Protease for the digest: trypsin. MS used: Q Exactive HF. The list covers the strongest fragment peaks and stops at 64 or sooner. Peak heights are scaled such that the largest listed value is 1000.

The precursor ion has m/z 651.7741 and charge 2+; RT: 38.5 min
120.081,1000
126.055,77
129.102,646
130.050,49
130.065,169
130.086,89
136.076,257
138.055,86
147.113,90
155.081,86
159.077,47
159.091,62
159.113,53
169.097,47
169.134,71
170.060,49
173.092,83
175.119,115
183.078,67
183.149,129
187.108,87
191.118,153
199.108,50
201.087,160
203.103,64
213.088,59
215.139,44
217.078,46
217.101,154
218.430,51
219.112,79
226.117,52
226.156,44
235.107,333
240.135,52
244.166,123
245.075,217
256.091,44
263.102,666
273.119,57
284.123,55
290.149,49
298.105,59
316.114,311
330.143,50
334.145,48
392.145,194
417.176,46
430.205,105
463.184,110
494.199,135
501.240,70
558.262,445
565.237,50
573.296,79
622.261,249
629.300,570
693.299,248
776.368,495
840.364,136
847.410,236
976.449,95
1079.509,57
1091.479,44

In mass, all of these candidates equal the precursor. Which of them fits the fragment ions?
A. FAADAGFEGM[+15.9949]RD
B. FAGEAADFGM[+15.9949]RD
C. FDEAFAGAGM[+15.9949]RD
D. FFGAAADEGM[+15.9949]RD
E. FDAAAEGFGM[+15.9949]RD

Option C.

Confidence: 0.99
Assigned peaks:
| m/z | ion |
|---|---|
| 290.149 | y2 |
| 494.199 | y4 |
| 565.237 | y5 |
| 622.261 | y6 |
| 693.299 | y7 |
| 840.364 | y8 |
| 263.102 | b2 |
| 392.145 | b3 |
| 463.184 | b4 |
| 273.119 | y2-NH3 |
| 430.205 | y4-CH4SO |
| 501.240 | y5-CH4SO |
| 558.262 | y6-CH4SO |
| 629.300 | y7-CH4SO |
| 776.368 | y8-CH4SO |
| 847.410 | y9-CH4SO |
| 976.449 | y10-CH4SO |
| 1091.479 | y11-CH4SO |
| 235.107 | a2 |
| 298.105 | DEA-H2O internal |
| 316.114 | DEA internal |
| 120.081 | F immonium |